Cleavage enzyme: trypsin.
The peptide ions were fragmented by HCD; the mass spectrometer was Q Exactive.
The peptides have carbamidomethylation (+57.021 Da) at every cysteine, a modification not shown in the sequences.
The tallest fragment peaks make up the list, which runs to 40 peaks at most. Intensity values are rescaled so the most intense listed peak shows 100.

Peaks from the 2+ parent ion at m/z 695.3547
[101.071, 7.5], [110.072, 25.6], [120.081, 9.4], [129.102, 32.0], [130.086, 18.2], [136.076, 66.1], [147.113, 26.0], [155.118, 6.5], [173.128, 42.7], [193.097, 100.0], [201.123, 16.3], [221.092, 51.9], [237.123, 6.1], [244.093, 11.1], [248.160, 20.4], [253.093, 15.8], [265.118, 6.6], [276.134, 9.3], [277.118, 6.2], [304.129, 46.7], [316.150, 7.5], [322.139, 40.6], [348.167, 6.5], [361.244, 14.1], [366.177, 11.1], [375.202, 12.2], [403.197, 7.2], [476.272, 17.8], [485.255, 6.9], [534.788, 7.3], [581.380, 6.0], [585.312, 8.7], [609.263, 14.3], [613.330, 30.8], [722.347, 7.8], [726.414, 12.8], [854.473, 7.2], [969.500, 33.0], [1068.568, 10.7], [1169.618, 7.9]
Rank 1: GYTVDQIHDLTK
Confidence in the match: very strong, 99%
Mods: none; Molecular formula: C61H96N16O21; Theoretical neutral mass: 1388.6936 Da; Mass error: +0.9 ppm; Share of listed intensity explained: 90%; Cleavages seen: 10 of 11
What each peak is: 101.071 = immonium Q, 110.072 = immonium H, 129.102 = y1-H2O, 130.086 = y1-NH3, 136.076 = immonium Y, 147.113 = y1, 173.128 = TV-CO internal, 193.097 = a2, 201.123 = TV internal, 221.092 = b2, 237.123 = YT-CO internal, 244.093 = DQ internal, 248.160 = y2, 253.093 = HD internal, 265.118 = YT internal, 304.129 = b3-H2O, 316.150 = TVD internal, 322.139 = b3, 361.244 = y3, 366.177 = IHD internal, 403.197 = b4-H2O, 476.272 = y4, 485.255 = y8++, 534.788 = y9++, 585.312 = y10++, 613.330 = y5, 726.414 = y6, 854.473 = y7, 969.500 = y8, 1068.568 = y9, 1169.618 = y10